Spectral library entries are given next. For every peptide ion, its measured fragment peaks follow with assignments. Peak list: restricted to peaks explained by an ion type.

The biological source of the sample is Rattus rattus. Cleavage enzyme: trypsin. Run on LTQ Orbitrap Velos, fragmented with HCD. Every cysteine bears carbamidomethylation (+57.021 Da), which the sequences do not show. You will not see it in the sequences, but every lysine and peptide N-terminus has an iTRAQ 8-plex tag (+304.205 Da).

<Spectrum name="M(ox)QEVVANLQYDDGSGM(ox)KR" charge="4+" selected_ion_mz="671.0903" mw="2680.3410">
<m_z>136.076 175.119 186.088 258.109 285.157 299.172 305.209 446.268 452.245 478.267 503.782 535.781 561.295 580.304 593.295 642.827 645.349 674.826 706.856 709.347 730.345 738.855 744.418 808.416 891.530 907.484 978.520 1092.568</m_z>
<rel_int>16 15 22 16 13 16 14 57 74 34 35 23 27 36 18 52 28 36 18 98 15 13 26 100 16 33 16 15</rel_int>
<label>"imm(Y)" "y(1)" "AN internal" "QE internal" "VAN internal" "ANL internal" "intact tag" "y(6)-CH4SO++" "b(1)" "y(6)++" "y(7)-CH4SO++" "y(7)++" "y(8)-CH4SO++" "b(2)" "y(8)++" "y(9)-CH4SO++" "b(3)-CH4SO" "y(9)++" "y(10)-CH4SO++" "b(3)" "y(10)-NH3++" "y(10)++" "b(4)-CH4SO" "b(4)" "y(6)-CH4SO" "b(5)" "b(6)" "b(7)"</label>
</Spectrum>
Certainty: secure, 99%

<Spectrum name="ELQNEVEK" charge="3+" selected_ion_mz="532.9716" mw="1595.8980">
<m_z>101.071 102.055 226.082 244.093 305.209 406.257 434.252 451.315 547.337 562.347 580.357 675.395 679.426 789.438 918.482</m_z>
<rel_int>8 17 19 8 9 7 100 23 37 14 22 26 10 16 13</rel_int>
<label>"imm(Q)" "imm(E)" "NE-H2O internal" "NE internal" "intact tag" "a(1)" "b(1)" "y(1)" "b(2)" "y(2)-H2O" "y(2)" "b(3)" "y(3)" "b(4)" "b(5)"</label>
</Spectrum>
Certainty: secure, 99%

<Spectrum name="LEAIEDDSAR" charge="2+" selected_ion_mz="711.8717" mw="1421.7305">
<m_z>112.087 158.092 175.119 201.087 229.130 243.134 246.156 305.208 314.171 316.162 333.188 390.299 418.294 431.188 448.215 547.335 563.242 618.373 692.284 805.371 876.407 1005.447</m_z>
<rel_int>10 31 87 7 12 24 11 10 21 10 100 9 34 9 60 28 18 27 14 9 20 11</rel_int>
<label>"imm(R-NH3)" "y(1)-NH3" "y(1)" "EA internal" "y(2)-NH3" "IE internal" "y(2)" "intact tag" "EAI internal" "y(3)-NH3" "y(3)" "a(1)" "b(1)" "y(4)-NH3" "y(4)" "b(2)" "y(5)" "b(3)" "y(6)" "y(7)" "y(8)" "y(9)"</label>
</Spectrum>
Certainty: secure, 99%

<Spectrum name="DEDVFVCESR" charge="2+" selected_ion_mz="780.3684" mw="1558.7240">
<m_z>112.087 133.043 158.092 175.119 219.149 245.077 245.125 247.144 260.106 262.086 262.151 290.080 344.144 377.112 391.193 407.174 420.236 521.284 534.197 549.279 551.224 650.291 664.306 735.380 763.374 797.360 896.429 910.443 1140.496</m_z>
<rel_int>11 17 31 60 16 16 21 15 10 14 83 24 9 12 9 8 71 8 20 17 15 12 100 9 38 15 41 18 9</rel_int>
<label>"imm(R-NH3)" "imm(C(cam))" "y(1)-NH3" "y(1)" "VF-CO internal" "ED internal" "y(2)-NH3" "VF internal" "VC internal" "CE-CO internal" "y(2)" "CE internal" "EDV internal" "CES internal" "y(3)" "FVC internal" "b(1)" "a(2)" "y(4)-NH3" "b(2)" "y(4)" "y(5)" "b(3)" "a(4)" "b(4)" "y(6)" "y(7)" "b(5)" "y(9)"</label>
</Spectrum>
Certainty: secure, 99%

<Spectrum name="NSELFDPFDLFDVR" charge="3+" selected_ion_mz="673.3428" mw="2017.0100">
<m_z>102.055 175.119 185.092 213.087 217.086 217.134 245.128 257.161 263.103 274.187 360.155 376.186 389.214 419.252 473.240 475.182 478.289 488.273 504.761 506.284 536.282 607.331 617.316 618.309 635.327 649.366 720.416 735.334 748.411 764.393 867.485 895.479 911.463 1008.514 1010.508 1123.542</m_z>
<rel_int>5 18 5 4 3 22 6 5 14 100 32 8 6 29 5 7 4 10 4 19 11 13 12 5 89 30 10 5 47 32 3 11 20 41 35 5</rel_int>
<label>"imm(E)" "y(1)" "DP-CO internal" "DP internal" "SE internal" "PF-CO internal" "PF internal" "y(2)-NH3" "FD internal" "y(2)" "FDP internal" "LFD internal" "y(3)" "b(1)" "LFDP internal" "DPFD internal" "a(2)" "b(2)-H2O" "y(8)++" "b(2)" "y(4)" "a(3)" "b(3)-H2O" "b(3)-NH3" "b(3)" "y(5)" "a(4)" "PFDLFD internal" "b(4)" "y(6)" "a(5)" "b(5)" "y(7)" "y(8)" "b(6)" "y(9)"</label>
</Spectrum>
Certainty: secure, 99%